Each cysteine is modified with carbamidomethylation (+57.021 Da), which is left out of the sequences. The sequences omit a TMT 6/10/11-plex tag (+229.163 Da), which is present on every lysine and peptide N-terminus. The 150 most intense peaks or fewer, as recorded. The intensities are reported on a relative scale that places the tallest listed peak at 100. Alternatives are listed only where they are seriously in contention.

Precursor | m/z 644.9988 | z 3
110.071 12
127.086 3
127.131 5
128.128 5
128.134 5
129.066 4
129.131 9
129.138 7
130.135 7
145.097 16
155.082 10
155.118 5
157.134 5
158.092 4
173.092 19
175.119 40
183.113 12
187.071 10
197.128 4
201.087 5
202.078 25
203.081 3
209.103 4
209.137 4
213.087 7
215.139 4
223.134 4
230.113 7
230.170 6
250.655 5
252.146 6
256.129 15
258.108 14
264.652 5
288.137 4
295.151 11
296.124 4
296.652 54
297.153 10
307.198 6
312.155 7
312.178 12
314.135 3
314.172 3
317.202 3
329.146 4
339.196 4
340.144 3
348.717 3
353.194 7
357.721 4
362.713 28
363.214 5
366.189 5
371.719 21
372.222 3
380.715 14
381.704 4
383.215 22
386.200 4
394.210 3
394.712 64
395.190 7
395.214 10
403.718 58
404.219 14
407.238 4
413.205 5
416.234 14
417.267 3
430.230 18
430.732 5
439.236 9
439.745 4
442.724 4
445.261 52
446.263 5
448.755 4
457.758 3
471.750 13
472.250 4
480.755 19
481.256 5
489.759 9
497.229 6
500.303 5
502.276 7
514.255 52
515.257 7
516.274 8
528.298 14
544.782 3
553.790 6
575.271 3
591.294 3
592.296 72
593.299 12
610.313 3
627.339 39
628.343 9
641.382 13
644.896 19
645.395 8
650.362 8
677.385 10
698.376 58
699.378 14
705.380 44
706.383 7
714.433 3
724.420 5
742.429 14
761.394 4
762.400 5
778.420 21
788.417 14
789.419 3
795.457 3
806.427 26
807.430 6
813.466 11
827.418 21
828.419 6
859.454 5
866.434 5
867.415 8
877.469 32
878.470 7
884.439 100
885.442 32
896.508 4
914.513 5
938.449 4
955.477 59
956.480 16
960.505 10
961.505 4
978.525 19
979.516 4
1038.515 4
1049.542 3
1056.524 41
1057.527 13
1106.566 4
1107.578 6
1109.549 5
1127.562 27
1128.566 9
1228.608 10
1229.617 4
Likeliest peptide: SQM[Oxidation]LTATAGEAIMAHR (firm, 99%)
Mods: oxidation on M3
Calculated monoisotopic mass: 1931.9760 Da
Error: -0.7 ppm
Explained intensity: 63%
Bond coverage: 15 of 15
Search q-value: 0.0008
Stretches of unproven order: none
Annotated peaks: 110.071 -> H immonium | 127.131 -> reporter | 128.128 -> reporter | 128.134 -> reporter | 129.066 -> int AG | 129.131 -> reporter | 129.138 -> reporter | 130.135 -> reporter | 145.097 -> int TA-CO | 155.082 -> int TA-H2O | 158.092 -> y1-NH3 | 173.092 -> int TA | 175.119 -> y1 | 187.071 -> int GE | 197.128 -> int LT-H2O | 201.087 -> int EA | 209.103 -> int AH | 215.139 -> int LT | 230.113 -> int TAG | 230.170 -> whole tag | 258.108 -> int AGE | 295.151 -> y2-NH3 | 312.178 -> y2 | 314.172 -> y5++ | 317.202 -> b1 | 329.146 -> int AGEA | 340.144 -> int MAH | 366.189 -> y3-NH3 | 383.215 -> y3 | 417.267 -> a2 | 442.724 -> y8++ | 445.261 -> b2 | 446.263 -> b2 M+1 | 497.229 -> y4-NH3 | 514.255 -> y4 | 515.257 -> y4 M+1 | 528.298 -> b3-CH4SO | 575.271 -> b3-NH3 | 592.296 -> b3 | 593.299 -> b3 M+1 | 610.313 -> y5-NH3 | 627.339 -> y5 | 628.343 -> y5 M+1 | 641.382 -> b4-CH4SO | 677.385 -> a4 | 698.376 -> y6 | 699.378 -> y6 M+1 | 705.380 -> b4 | 706.383 -> b4 M+1 | 742.429 -> b5-CH4SO | 788.417 -> b5-H2O | 789.419 -> b5-H2O M+1 | 806.427 -> b5 | 807.430 -> b5 M+1 | 813.466 -> b6-CH4SO | 827.418 -> y7 | 828.419 -> y7 M+1 | 859.454 -> b6-H2O | 866.434 -> y8-H2O | 867.415 -> y8-NH3 | 877.469 -> b6 | 878.470 -> b6 M+1 | 884.439 -> y8 | 885.442 -> y8 M+1 | 914.513 -> b7-CH4SO | 938.449 -> y9-NH3 | 955.477 -> y9 | 956.480 -> y9 M+1 | 960.505 -> b7-H2O | 961.505 -> b7-H2O M+1 | 1038.515 -> y10-H2O | 1049.542 -> b8 | 1056.524 -> y10 | 1057.527 -> y10 M+1 | 1106.566 -> b9 | 1109.549 -> y11-H2O | 1127.562 -> y11 | 1128.566 -> y11 M+1 | 1228.608 -> y12 | 1229.617 -> y12 M+1

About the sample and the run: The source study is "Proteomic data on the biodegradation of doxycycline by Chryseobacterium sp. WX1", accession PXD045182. The sample material stems from Chryseobacterium sp. P567. Experimental condition: strain: WX1; material: cells; time: 24 h; medium: doxycycline degradation medium. Protein digestion was performed with trypsin. Fragmentation by HCD; spectra measured on Orbitrap Exploris 480.